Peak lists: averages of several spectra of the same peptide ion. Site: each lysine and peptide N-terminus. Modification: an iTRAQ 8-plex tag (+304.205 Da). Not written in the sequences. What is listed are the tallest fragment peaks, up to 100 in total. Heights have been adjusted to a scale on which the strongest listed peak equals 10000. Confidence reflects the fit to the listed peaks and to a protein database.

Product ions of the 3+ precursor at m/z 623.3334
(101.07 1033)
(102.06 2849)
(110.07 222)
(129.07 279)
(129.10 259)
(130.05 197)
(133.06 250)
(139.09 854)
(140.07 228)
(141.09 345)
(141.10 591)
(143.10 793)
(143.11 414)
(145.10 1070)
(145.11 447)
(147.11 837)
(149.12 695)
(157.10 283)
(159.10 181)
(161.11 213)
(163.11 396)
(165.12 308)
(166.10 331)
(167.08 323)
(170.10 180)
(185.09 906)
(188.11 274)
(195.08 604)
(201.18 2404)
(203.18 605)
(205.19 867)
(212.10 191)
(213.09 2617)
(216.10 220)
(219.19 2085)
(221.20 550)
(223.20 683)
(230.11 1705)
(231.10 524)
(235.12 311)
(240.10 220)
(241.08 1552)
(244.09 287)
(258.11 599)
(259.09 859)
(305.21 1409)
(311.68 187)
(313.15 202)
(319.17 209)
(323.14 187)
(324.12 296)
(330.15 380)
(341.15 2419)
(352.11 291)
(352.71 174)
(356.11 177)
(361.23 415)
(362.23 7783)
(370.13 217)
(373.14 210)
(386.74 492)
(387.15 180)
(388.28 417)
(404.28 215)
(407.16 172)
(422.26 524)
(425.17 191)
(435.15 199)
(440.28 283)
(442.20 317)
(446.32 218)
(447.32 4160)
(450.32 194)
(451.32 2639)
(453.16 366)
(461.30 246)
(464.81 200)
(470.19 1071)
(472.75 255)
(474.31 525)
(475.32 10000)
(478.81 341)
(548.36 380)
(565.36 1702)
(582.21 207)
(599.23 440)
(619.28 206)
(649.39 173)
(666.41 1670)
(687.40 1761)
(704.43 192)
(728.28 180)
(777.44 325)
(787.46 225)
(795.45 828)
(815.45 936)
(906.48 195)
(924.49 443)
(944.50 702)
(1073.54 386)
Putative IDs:
1. GIPDQEEETNK (0.99)
PTMs: only the fixed ones
Molecular formula: C65[13C]14H130N20[15N]2O29
Cleavages seen: 9 of 10
Taxon: Escherichia coli
Fragment ions: 451.32 y1, 565.36 y2, 666.41 y3, 795.45 y4, 924.49 y5, 362.23 b1, 475.32 b2, 687.40 b4, 815.45 b5, 944.50 b6, 1073.54 b7, 649.39 y3-NH3, 777.44 y4-H2O, 906.48 y5-H2O, 447.32 a2, 787.46 a5, 185.09 internal PD-CO, 213.09 internal PD, 216.10 internal TN, 230.11 internal QE-CO, 231.10 internal ET, 240.10 internal QE-H2O, 241.08 internal EE-H2O, 244.09 internal DQ, 258.11 internal QE, 259.09 internal EE, 341.15 internal PDQ, 373.14 internal DQE, 387.15 internal QEE, 470.19 internal PDQE, 599.23 internal PDQEE, 728.28 internal PDQEEE, 101.07 immonium Q, 102.06 immonium E, 305.21 whole tag

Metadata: The sample originates from Escherichia coli. The spectra were recorded with HCD fragmentation.